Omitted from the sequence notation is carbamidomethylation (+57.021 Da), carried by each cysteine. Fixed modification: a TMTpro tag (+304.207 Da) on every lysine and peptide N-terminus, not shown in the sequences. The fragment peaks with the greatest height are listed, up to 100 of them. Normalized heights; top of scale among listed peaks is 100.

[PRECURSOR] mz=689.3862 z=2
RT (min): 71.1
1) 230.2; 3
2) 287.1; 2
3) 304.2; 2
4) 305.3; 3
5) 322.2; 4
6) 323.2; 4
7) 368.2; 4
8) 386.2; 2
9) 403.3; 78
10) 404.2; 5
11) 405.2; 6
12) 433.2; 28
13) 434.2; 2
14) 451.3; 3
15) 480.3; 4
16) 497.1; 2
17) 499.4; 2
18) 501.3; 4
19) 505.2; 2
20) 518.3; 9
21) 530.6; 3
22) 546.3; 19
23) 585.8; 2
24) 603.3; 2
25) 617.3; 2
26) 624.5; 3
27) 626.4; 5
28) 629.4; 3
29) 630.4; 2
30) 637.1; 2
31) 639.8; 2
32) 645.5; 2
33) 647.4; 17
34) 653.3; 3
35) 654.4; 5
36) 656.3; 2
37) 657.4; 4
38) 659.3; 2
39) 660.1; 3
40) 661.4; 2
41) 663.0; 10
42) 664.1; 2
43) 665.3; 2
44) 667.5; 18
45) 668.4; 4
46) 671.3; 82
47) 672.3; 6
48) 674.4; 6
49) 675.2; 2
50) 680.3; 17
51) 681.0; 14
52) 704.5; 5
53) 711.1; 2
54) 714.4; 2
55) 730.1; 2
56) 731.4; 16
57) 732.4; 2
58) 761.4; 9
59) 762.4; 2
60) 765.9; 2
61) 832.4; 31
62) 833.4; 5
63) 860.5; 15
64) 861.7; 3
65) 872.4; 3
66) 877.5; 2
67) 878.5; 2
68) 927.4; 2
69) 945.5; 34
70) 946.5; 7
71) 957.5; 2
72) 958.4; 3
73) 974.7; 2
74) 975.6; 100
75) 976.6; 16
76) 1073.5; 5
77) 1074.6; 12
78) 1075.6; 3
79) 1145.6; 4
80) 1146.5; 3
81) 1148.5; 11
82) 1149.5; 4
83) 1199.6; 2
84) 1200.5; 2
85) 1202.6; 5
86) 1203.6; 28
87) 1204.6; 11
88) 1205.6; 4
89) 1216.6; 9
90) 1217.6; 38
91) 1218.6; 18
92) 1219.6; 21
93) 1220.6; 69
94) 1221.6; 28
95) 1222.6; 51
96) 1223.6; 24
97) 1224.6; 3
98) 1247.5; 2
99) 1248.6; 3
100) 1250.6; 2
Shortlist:
  QLTGGVDVER (near certain)
Chemical formula: C52[13C]7H101N15[15N]2O20 | Calculated monoisotopic mass: 1376.7584 Da | Share of listed intensity explained: 49% | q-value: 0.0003 | Neutral mass: 1376.758 Da | Order taken from the database: none
Labelled peaks: 975.6 is b7+ | 403.3 is y3+ | 945.5 is y9+ | 832.4 is y8+ | 1203.6 is b9+ | 433.2 is b1+ | 546.3 is b2+ | 647.4 is b3+ | 680.3 is prec-H2O++ | 731.4 is y7+ | 976.6 is b7+ isotope | 860.5 is b6+ | 1074.6 is b8+ | 1204.6 is b9+ isotope | 761.4 is b5+ | 518.3 is y4+ or a2+ | 946.5 is y9+ isotope | 405.2 is a1+ | 674.4 is y6+ | 404.2 is y3+ isotope | 833.4 is y8+ isotope | 704.5 is b4+ | 501.3 is y4-NH3+ | 657.4 is y6-NH3+ | 629.4 is b3-H2O+ | 861.7 is b6+ isotope | 958.4 is b7-NH3+ | 1075.6 is b8+ isotope | 434.2 is b1+ isotope | 957.5 is b7-H2O+ | 675.2 is y6+ isotope | 304.2 is y2+ | 656.3 is y6-H2O+ | 617.3 is y5+ | 732.4 is y7+ isotope | 927.4 is y9-H2O+ | 762.4 is b5+ isotope

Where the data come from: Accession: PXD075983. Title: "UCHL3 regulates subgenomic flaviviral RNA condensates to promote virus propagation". The sample analysed here came from Homo sapiens. The sample: strain: HEK293; material: streptavidin pulldown of cell lysate; extract: biotinylated proteins (BASU proximity labelling, streptavidin enrichment); mixed conditions: ZIKV sfRNA-BoxB or control RNA motif, Zika virus or mock infection. Cleavage enzyme: trypsin. Mass spectrometer: Q Exactive HF. Fragmentation method: CID. Expect fragment mass errors of up to 0.5 m/z.